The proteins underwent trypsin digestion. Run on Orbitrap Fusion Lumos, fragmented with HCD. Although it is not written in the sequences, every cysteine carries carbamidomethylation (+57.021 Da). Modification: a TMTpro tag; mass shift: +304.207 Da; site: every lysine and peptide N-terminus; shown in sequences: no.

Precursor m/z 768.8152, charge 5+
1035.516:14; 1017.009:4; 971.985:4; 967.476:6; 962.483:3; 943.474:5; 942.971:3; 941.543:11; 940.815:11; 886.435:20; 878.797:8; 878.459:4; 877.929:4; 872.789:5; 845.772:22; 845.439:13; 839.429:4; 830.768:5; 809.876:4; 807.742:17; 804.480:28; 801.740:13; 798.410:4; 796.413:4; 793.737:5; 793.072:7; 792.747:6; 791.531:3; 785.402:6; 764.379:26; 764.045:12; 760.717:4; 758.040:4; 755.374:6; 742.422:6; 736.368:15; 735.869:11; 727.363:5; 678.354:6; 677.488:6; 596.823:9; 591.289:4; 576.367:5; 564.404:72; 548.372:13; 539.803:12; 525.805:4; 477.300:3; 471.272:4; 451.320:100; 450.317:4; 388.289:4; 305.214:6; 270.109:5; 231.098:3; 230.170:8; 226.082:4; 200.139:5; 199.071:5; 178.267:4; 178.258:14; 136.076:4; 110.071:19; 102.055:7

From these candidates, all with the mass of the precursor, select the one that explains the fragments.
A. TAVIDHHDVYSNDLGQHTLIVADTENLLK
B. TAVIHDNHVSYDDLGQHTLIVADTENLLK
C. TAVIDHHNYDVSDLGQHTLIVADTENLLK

C. How many b and y ions does each candidate match? 18 for A, 17 for B and 22 for C.

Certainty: 99%
Labelled peaks:
451.320  y1
564.404  y2
804.480  b5
845.772  b20³⁺ iso1
886.435  b13²⁺
110.071  imm H
807.742  b19³⁺
736.368  b17³⁺
1035.516  b16²⁺
548.372  a3
845.439  b20³⁺
539.803  b7²⁺
735.869  b10²⁺
941.543  b6
596.823  b8²⁺
878.797  b21³⁺ iso1
102.055  imm E
305.214  intact tag
677.488  y3
678.354  b9²⁺
785.402  b11²⁺
576.367  b3
943.474  b14²⁺ iso1
878.459  b21³⁺
591.289  b13³⁺
136.076  imm Y
471.272  b6²⁺
791.531  y4
962.483  b15-H2O²⁺
942.971  b14²⁺
477.300  b2
231.098  int. TE